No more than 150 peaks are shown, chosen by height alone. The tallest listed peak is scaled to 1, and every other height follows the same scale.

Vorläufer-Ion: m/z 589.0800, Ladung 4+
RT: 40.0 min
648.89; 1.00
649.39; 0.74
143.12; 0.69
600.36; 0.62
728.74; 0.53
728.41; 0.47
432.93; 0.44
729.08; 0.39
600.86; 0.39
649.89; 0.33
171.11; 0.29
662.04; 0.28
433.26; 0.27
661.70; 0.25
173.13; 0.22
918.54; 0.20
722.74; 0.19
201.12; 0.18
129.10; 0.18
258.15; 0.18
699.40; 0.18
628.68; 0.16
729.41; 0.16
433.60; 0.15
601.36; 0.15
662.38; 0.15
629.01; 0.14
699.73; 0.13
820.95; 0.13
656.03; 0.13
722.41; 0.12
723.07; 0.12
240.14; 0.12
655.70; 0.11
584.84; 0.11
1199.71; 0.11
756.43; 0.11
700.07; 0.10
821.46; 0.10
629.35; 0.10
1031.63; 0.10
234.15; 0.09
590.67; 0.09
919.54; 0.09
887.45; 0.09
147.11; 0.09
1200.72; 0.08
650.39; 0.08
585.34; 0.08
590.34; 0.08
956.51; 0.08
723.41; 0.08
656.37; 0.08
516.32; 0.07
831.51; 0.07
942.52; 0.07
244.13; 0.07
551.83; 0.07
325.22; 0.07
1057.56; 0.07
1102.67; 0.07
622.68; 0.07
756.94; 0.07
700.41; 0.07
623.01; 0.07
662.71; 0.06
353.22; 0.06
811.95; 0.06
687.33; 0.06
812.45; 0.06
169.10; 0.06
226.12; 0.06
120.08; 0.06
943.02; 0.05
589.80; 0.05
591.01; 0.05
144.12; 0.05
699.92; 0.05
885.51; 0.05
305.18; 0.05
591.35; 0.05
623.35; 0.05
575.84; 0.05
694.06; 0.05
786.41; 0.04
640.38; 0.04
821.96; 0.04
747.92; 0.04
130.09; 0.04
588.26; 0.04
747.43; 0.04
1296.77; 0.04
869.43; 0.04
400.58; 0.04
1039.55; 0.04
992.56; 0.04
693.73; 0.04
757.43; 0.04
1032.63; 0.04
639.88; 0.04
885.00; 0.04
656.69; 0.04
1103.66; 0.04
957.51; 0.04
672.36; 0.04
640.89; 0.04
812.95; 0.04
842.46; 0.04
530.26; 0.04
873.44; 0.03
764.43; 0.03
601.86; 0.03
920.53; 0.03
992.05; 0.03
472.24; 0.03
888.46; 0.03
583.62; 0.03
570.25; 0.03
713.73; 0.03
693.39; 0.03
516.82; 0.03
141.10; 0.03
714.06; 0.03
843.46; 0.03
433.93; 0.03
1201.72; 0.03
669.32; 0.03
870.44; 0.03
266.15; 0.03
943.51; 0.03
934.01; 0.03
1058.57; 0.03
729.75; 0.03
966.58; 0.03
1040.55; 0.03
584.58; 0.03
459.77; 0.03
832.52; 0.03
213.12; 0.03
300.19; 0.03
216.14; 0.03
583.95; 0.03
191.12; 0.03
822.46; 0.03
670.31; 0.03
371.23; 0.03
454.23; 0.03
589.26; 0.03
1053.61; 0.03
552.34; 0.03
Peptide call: GLSLVDKENTPPALSGTRVLASK, probability 90%
Chemical formula: C102H177N29O34 | Calculated monoisotopic mass: 2352.3013 Da | Matched intensity: 76% | Cleavages seen: 17 of 22 | Species: Homo sapiens | Neutral mass: 2352.291 Da
Peak labels:
m/z 147.11: y1 +K
m/z 234.15: y2 +S
m/z 305.18: y3 +A
m/z 831.51: y8
m/z 918.54: y9 +S
m/z 459.77: y9++
m/z 1031.63: y10 +L
m/z 516.32: y10++
m/z 1102.67: y11 +A
m/z 551.83: y11++
m/z 1199.71: y12 +P
m/z 600.36: y12++
m/z 400.58: y12+++
m/z 1296.77: y13 +P
m/z 648.89: y13++
m/z 432.93: y13+++
m/z 756.43: y15++ +NT
m/z 820.95: y16++ +E
m/z 885.00: y17++ +K
m/z 942.52: y18++ +D
m/z 628.68: y18+++
m/z 992.05: y19++ +V
m/z 661.70: y19+++
m/z 728.41: y21+++ +SL
m/z 171.11: b2 +GL
m/z 258.15: b3 +S
m/z 371.23: b4 +L
m/z 842.46: b8
m/z 956.51: b9 +N
m/z 1057.56: b10 +T
m/z 129.10: y1-H2O
m/z 130.09: y1-NH3
m/z 216.14: y2-H2O
m/z 201.12: y4-NH3++
m/z 639.88: y13-H2O++
m/z 640.38: y13-NH3++
m/z 747.43: y15-H2O++
m/z 747.92: y15-NH3++
m/z 811.95: y16-H2O++
m/z 240.14: b3-H2O
m/z 353.22: b4-H2O
m/z 1039.55: b10-H2O
m/z 143.12: a2
m/z 584.58: p-H2O++++
m/z 141.10: int(PA-CO)
m/z 169.10: int(PA)
m/z 244.13: int(DK)
m/z 266.15: int(PPA)
m/z 300.19: int(SLV)
m/z 472.24: int(VDKE)
m/z 144.12: a2 iso1
m/z 433.26: y13+++ iso1
m/z 433.60: y13+++ iso2
m/z 433.93: y13+++ iso3
m/z 516.82: y10++ iso1
m/z 552.34: y11++ iso1
m/z 600.86: y12++ iso1
m/z 601.36: y12++ iso2
m/z 601.86: y12++ iso3
m/z 629.01: y18+++ iso1
m/z 629.35: y18+++ iso2
m/z 640.89: y13-NH3++ iso1
m/z 649.39: y13++ iso1
m/z 649.89: y13++ iso2
m/z 650.39: y13++ iso3
m/z 662.04: y19+++ iso1
m/z 662.38: y19+++ iso2
m/z 662.71: y19+++ iso3
m/z 728.74: y21+++ iso1
m/z 729.08: y21+++ iso2
m/z 729.41: y21+++ iso3
m/z 756.94: y15++ iso1
m/z 757.43: y15++ iso2
m/z 812.45: y16-H2O++ iso1
m/z 812.95: y16-H2O++ iso2
m/z 821.46: y16++ iso1
m/z 821.96: y16++ iso2
m/z 822.46: y16++ iso3
m/z 832.52: y8 iso1
m/z 843.46: b8 iso1
m/z 885.51: y17++ iso1
m/z 919.54: y9 iso1
m/z 943.02: y18++ iso1
m/z 957.51: b9 iso1
m/z 1032.63: y10 iso1
m/z 1040.55: b10-H2O iso1
m/z 1058.57: b10 iso1
m/z 1103.66: y11 iso1
m/z 1200.72: y12 iso1
m/z 1201.72: y12 iso2

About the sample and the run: The material is from Homo sapiens. The proteins underwent trypsin digestion. The experiment used HCD for fragmentation.